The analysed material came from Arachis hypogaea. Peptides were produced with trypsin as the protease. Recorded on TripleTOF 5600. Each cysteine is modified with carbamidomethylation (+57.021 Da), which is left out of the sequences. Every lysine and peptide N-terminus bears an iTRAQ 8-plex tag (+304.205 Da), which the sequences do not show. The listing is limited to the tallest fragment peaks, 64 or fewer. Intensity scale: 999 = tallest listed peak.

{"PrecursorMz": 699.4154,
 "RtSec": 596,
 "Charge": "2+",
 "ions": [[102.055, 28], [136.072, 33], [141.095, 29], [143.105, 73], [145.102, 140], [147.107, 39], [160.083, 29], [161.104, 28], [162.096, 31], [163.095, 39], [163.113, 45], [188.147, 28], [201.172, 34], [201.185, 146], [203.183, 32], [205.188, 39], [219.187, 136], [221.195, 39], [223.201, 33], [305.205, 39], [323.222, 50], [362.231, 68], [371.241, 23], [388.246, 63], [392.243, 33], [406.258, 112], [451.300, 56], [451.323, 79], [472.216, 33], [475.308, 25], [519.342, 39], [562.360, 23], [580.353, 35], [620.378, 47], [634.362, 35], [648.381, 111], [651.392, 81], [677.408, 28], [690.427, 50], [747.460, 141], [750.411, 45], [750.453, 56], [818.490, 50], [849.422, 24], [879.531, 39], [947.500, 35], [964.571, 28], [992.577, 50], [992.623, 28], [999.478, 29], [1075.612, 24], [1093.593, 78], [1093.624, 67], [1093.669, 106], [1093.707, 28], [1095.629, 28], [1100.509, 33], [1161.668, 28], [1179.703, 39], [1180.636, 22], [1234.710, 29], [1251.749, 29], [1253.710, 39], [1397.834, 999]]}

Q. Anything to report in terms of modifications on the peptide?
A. None.

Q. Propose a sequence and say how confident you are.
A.
1) TLEVAEK 0.99

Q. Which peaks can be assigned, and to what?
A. 102.055 [imm. E] | 406.258 [b1] | 451.323 [y1] | 519.342 [b2] | 562.360 [y2-H2O] | 580.353 [y2] | 620.378 [a3] | 634.362 [y3-NH3] | 648.381 [b3] | 651.392 [y3] | 690.427 [parent-H2O(2+)] | 747.460 [b4] | 750.453 [y4] | 818.490 [b5] | 992.577 [y6] | 1397.834 [parent]

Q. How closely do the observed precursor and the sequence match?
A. Compared with the calculated m/z (699.4266), the error amounts to -16.1 ppm.